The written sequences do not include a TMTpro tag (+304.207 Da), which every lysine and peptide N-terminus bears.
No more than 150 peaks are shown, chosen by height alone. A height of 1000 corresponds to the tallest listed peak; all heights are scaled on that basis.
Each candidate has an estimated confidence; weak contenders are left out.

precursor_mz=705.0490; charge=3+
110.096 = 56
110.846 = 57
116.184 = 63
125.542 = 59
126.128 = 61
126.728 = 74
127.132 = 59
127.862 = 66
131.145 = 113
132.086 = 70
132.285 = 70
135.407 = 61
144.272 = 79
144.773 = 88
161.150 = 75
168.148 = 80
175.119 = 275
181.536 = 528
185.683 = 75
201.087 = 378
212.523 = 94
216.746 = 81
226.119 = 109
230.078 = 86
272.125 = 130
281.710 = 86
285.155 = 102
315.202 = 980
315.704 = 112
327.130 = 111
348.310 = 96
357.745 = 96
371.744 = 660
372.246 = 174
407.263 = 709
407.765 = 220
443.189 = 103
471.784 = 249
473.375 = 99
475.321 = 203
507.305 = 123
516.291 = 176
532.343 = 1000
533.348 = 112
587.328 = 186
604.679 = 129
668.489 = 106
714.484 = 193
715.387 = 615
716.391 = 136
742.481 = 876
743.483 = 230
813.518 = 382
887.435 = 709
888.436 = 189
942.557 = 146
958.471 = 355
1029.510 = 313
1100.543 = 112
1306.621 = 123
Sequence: GLGPLAEAAAAGDGAAAAGAAR
ID confidence: very strong
Mods: only the fixed ones
Matched intensity: 54%
Precursor neutral mass: 2112.125 Da
Residues the ladder does not order: G1-L2, P4-L5, G12-D13, G14-A15, A17-A21
Fragment ions:
tag reporter: 126.128
tag reporter: 127.132
tag reporter: 131.145
y1: 175.119
internal-AE: 201.087
internal-GDG: 230.078
internal-AEA: 272.125
internal-AAAA: 285.155
b2: 475.321
y6: 516.291
b3: 532.343
b3 isotope: 533.348
y7: 587.328
a5: 714.484
y9: 715.387
y9 isotope: 716.391
b5: 742.481
b5 isotope: 743.483
b6: 813.518
y11: 887.435
y11 isotope: 888.436
b7: 942.557
y12: 958.471
y13: 1029.510
y14: 1100.543

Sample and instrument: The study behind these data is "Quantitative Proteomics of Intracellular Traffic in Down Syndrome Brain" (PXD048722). Sample source (organism): Mus musculus. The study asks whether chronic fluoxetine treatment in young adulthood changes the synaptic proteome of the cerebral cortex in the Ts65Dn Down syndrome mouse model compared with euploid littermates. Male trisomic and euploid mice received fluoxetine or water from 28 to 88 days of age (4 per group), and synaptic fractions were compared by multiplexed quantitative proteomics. Recorded for this sample: strain: Ts65Dn x B6C3F1 offspring; material: cerebral cortex synaptic fraction; extract: Triton-insoluble synaptic fraction. Proteolytic enzyme: trypsin. Data were collected on Orbitrap Fusion.